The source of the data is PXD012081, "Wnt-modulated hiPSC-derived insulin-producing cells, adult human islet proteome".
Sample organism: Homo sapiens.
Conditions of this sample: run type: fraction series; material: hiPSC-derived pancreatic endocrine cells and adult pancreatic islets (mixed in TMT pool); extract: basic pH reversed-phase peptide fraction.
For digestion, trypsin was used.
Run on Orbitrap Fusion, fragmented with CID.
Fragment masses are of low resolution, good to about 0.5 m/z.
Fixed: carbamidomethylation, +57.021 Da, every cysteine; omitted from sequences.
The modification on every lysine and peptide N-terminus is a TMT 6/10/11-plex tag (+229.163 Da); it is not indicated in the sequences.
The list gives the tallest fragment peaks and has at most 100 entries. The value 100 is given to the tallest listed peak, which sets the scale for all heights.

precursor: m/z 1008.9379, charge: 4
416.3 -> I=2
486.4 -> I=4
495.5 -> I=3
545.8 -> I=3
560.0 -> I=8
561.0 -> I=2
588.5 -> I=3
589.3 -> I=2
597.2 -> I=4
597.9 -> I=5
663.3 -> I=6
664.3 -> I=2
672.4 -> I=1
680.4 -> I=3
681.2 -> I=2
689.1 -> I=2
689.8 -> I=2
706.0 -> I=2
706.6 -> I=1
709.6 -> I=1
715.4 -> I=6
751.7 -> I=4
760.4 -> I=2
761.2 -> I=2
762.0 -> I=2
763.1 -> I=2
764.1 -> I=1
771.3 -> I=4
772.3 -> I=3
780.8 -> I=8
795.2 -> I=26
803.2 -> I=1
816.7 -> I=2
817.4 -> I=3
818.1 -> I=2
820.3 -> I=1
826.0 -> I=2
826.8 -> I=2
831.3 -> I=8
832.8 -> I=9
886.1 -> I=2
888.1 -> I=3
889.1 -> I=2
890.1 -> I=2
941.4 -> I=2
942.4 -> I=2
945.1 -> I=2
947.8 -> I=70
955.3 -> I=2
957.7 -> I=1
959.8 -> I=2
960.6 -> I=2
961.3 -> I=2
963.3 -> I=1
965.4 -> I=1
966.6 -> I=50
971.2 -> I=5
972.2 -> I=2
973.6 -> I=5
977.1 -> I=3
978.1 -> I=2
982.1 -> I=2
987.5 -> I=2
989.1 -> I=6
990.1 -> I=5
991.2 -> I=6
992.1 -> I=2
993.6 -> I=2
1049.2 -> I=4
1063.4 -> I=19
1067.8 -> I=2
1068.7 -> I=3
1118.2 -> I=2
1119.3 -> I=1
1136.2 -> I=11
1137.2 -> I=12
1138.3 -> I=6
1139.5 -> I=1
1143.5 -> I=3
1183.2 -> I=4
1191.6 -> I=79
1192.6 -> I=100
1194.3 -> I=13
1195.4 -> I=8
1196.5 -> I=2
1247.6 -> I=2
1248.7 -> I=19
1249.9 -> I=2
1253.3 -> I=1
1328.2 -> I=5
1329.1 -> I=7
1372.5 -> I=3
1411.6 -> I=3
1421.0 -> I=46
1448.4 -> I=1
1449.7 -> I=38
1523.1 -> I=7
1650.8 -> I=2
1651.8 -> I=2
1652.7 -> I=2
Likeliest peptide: LCCPAGTFGPSCLPCPGGTERPCGGYGQCEGEGTR as its M+1 isotope - good, 85%
PTMs: only the fixed ones | Formula: C161[13C]4H256N49[15N]O56S6 | Calculated mass: 4030.7150 Da | Share of listed intensity explained: 18% | Backbone bonds with an ion: 6 of 34 | Order not fixed by the main ion series: L1-C3, P4-A5, T7-F8, G9-L13, P14-C15, P16-R35
Peak labels: 1063.4 [y20^2], 1191.6 [y22^2], 663.3 [b3], 831.3 [b5], 888.1 [b6], 1136.2 [b8], 971.2 [b7-H2O], 664.3 [b3 13C], 972.2 [b7-H2O 13C]